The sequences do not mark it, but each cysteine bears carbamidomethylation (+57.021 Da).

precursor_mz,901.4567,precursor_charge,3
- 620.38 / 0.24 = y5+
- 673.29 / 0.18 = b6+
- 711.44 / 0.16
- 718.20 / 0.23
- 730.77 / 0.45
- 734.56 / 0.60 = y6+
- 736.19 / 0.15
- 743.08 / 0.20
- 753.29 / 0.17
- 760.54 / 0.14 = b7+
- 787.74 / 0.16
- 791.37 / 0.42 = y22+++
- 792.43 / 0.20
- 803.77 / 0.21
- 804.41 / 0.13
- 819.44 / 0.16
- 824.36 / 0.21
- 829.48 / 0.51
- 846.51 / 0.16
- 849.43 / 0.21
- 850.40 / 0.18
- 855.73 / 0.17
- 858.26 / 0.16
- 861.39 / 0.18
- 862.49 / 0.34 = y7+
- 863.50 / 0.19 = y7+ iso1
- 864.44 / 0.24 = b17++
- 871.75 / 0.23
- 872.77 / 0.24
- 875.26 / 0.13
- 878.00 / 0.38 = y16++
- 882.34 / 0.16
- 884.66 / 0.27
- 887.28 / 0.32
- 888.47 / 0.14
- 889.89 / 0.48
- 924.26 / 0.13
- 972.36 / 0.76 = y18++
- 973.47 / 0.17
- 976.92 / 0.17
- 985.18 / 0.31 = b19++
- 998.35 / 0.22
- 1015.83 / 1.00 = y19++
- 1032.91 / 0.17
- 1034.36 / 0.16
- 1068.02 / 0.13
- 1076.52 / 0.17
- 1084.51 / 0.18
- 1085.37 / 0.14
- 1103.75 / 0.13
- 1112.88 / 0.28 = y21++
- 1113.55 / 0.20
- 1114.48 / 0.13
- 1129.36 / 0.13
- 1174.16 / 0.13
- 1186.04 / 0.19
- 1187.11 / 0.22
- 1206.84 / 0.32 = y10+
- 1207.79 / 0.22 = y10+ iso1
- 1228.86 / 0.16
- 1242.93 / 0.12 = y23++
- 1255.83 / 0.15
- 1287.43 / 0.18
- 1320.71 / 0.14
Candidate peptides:
  MSIFGHSMGGHGALICALKNPGKYR, secure, 99%
Mods: only the fixed ones
Elemental formula: C118H188N36O31S3
Calculated monoisotopic mass: 2701.3403 Da
Precursor error: +2.9 ppm
Protein's organism: Mus musculus
Observed mass: 2701.348 Da

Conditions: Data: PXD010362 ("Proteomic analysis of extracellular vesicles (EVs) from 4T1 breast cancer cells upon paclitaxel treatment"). The sample was sourced from Mus musculus. Sample details: strain: 4T1; material: extracellular vesicles; treatment: paclitaxel; time: 72 h; medium: EV-depleted medium with 5% FBS. Tandem mass spectra were obtained on LTQ Orbitrap Elite. Fragments were measured at unit resolution, so match them within 0.5 m/z.